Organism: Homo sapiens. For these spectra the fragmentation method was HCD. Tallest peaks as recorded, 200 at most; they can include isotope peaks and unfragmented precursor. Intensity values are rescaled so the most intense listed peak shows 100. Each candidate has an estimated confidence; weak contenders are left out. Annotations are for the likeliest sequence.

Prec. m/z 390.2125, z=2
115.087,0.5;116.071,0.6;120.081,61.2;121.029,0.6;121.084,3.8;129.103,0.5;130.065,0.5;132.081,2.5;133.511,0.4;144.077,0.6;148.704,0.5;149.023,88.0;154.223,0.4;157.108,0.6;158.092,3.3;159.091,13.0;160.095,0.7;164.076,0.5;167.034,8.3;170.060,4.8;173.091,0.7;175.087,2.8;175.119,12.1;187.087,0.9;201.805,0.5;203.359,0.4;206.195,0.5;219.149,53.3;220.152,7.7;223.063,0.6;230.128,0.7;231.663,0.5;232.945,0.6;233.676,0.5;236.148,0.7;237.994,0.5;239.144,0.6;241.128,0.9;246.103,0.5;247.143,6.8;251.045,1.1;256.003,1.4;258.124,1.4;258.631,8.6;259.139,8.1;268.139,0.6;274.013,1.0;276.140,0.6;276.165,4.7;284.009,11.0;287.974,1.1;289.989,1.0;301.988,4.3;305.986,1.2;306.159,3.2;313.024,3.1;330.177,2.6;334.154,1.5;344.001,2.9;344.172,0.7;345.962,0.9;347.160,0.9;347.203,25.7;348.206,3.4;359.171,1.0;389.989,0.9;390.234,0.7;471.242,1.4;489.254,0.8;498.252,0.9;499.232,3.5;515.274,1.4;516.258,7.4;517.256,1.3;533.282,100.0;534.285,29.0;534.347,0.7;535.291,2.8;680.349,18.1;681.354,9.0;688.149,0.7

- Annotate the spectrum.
  175.12 y1 | 276.17 y2 | 347.20 y3 | 533.28 y4 | 680.35 y5 | 247.14 b2 | 157.11 y1-H2O | 158.09 y1-NH3 | 259.14 y2-NH3 | 330.18 y3-NH3 | 515.27 y4-H2O | 516.26 y4-NH3 | 258.63 y4-NH3++ | 219.15 a2 | 173.09 internal AT | 230.13 internal WA-CO | 258.12 internal WA | 306.16 internal FW-CO | 334.15 internal FW | 359.17 internal WAT | 120.08 imm. F | 159.09 imm. W | 121.08 imm. F 13C | 160.10 imm. W 13C | 220.15 a2 13C | 348.21 y3 13C | 517.26 y4-NH3 13C | 534.29 y4 13C | 535.29 y4 13C2 | 681.35 y5 13C

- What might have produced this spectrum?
  1. VFWATR (firm)